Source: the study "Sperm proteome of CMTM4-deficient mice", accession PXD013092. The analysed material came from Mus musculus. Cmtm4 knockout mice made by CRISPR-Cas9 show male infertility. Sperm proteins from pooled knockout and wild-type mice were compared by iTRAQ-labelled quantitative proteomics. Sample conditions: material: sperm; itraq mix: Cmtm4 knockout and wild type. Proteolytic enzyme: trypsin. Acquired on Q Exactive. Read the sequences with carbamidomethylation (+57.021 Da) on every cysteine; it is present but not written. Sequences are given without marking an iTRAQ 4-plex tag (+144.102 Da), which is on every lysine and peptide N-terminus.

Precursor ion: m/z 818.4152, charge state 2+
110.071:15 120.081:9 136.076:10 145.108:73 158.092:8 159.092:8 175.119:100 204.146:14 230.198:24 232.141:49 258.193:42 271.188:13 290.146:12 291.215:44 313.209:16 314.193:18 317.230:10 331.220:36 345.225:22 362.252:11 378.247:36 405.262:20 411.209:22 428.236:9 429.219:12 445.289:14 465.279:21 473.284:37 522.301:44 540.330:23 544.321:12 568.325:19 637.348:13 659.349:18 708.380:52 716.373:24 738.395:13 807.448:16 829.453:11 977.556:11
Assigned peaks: 175.12 y1+ +R | 331.22 y2+ +R | 258.19 b1+ +L | 405.26 b2+ +F | 568.33 b3+ +Y | 158.09 y1-NH3+ | 313.21 y2-H2O+ | 314.19 y2-NH3+ | 428.24 y3-H2O+ | 429.22 y3-NH3+ | 637.35 b4-H2O+ | 738.40 b5-H2O+ | 230.20 a1+ | 540.33 a3+ | 120.08 imm. F | 136.08 imm. Y | 145.11 intact tag
Match: LFYSTFATDDRR (prob. 0.90)
PTMs: only the fixed ones
Calculated mass: 1634.8175 Da
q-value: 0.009
Residues the ladder does not order: S4-D10